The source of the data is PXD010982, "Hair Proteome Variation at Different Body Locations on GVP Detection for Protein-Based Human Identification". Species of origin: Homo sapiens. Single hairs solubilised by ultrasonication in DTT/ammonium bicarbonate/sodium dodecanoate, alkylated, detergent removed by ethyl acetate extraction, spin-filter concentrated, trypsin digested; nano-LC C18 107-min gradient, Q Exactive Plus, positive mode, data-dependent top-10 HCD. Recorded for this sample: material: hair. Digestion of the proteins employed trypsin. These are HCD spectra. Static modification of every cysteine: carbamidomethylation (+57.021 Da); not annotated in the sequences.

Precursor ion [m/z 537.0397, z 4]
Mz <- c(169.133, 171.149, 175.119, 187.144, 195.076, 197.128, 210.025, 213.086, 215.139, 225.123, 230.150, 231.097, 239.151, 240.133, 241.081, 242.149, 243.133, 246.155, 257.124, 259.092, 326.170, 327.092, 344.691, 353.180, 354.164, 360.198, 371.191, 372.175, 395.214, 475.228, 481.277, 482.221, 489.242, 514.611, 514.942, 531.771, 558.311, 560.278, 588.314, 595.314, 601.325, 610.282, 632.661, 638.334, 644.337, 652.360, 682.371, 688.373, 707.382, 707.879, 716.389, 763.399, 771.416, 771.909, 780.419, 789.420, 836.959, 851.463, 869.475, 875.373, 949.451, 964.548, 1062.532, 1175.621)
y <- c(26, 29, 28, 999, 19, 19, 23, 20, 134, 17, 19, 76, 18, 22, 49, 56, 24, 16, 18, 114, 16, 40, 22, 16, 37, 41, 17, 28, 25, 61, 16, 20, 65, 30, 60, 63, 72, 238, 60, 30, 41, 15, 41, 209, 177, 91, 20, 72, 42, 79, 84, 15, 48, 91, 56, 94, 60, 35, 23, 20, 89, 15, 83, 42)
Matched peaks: y1 +R (175.12), y2 +A (246.16), y3 +N (360.20), y4 +E (489.24), y5 +A (560.28), y6 +K (688.37), y6^2 (344.69), y7 +T (789.42), y7^2 (395.21), y8 +C (949.45), y8^2 (475.23), y9 +L (1062.53), y9^2 (531.77), y10 +I (1175.62), y10^2 (588.31), y11^2 +K (652.36), y12^2 +Q (716.39), y13^2 +Q (780.42), y14^2 +L (836.96), y14^3 (558.31), y15^3 +E (601.33), y16^3 +E (644.34), b2 +TI (215.14), y7-H2O (771.42), y12-H2O^2 (707.38), y12-NH3^2 (707.88), y13-NH3^2 (771.91), b2-H2O (197.13), b3-H2O (326.17), a2 (187.14), int. IE-H2O (225.12), int. TK (230.15), int. EE-CO (231.10), int. EE-H2O (241.08), int. LQ (242.15), int. IE (243.13), int. QQ (257.12), int. EE (259.09), int. ELQ-H2O (353.18), int. IEE-H2O (354.16), int. ELQ (371.19), int. IEE (372.18)
First choice: TIEELQQKILCTKAENAR [0.99]
Modifications: only the fixed ones
Molecular formula: C90H157N27O31S
Theoretical neutral mass: 2144.1260 Da
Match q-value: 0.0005
Residues the ladder does not order: T1-I2